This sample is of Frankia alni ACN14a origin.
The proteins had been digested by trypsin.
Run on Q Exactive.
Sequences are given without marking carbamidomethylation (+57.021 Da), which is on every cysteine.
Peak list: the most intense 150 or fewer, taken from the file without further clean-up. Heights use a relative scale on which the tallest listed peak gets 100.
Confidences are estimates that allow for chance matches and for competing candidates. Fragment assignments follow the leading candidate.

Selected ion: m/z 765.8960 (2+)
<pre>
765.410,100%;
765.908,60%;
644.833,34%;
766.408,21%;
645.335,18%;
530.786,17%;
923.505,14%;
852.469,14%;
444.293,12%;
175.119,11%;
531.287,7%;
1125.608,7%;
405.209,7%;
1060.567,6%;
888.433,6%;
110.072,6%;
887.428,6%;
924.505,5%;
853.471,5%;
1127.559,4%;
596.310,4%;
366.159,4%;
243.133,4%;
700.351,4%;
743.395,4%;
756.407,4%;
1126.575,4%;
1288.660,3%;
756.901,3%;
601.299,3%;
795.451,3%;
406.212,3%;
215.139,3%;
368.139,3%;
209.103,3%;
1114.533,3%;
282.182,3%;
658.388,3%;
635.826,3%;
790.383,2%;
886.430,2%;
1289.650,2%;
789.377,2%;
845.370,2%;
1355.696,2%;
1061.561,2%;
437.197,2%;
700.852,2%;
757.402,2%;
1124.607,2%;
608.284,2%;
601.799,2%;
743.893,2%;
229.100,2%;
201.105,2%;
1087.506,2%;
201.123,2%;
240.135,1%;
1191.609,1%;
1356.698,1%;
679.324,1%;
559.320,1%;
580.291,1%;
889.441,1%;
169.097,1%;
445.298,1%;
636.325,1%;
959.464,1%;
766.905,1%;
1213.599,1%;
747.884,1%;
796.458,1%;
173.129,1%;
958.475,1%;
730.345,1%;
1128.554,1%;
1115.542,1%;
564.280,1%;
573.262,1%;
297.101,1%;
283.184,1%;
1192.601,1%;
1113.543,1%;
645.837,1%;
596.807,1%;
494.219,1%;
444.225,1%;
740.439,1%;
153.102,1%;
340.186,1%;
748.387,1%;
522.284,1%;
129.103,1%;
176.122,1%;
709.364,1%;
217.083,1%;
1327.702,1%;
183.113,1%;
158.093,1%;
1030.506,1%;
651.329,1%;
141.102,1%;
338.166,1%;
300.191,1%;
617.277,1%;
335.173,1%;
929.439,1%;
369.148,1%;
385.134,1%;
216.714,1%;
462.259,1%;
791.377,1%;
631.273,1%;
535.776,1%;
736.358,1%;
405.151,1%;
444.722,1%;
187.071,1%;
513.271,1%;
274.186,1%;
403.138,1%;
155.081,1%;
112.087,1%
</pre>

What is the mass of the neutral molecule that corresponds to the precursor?
The expression (m/z − 1.00728) × 2 evaluates to 1529.777 Da.

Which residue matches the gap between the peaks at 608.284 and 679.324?
Delta = 71.040; match: alanine (A) (residue mass 71.037).

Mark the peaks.
175.119	y1
274.186	y2
444.293	y4
559.320	y5
658.388	y6
795.451	y7
852.469	y8
923.505	y9
462.259	y9(2+)
1060.567	y10
530.786	y10(2+)
1191.609	y11
596.310	y11(2+)
1288.660	y12
644.833	y12(2+)
709.364	y13(2+)
243.133	b2
340.186	b3
608.284	b5
679.324	b6
1087.506	b10
158.093	y1-NH3
635.826	y12-H2O(2+)
700.351	y13-H2O(2+)
215.139	a2
580.291	a5
651.329	a6
201.105	int(PM-CO)
209.103	int(HA)
229.100	int(PM)
366.159	int(PMH)
437.197	int(PMHA)
494.219	int(PMHAG)
631.273	int(PMHAGH)
110.072	immonium H
112.087	immonium R-NH3
176.122	y1 M+1
445.298	y4 M+1
531.287	y10(2+) M+1
596.807	y11(2+) M+1
636.325	y12-H2O(2+) M+1
645.335	y12(2+) M+1
645.837	y12(2+) M+2
700.852	y13-H2O(2+) M+1
796.458	y7 M+1
853.471	y8 M+1
924.505	y9 M+1

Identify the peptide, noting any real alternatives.
LEPMHAGHVDGLVR
Assignment confidence: almost certain, 99%
Other candidates: none in contention

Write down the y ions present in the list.
y1, y2, y4, y5, y6, y7, y8, y9, y10, y11, y12 and y13.

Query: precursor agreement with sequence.
The m/z should be 765.8959 in theory, so the error is +0.1 ppm.

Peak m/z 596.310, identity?
The ion at m/z 596.310 is y11(2+), corresponding to the last 11 residues (MHAGHVDGLVR), charge 2+.

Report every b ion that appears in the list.
b2, b3, b5, b6 and b10.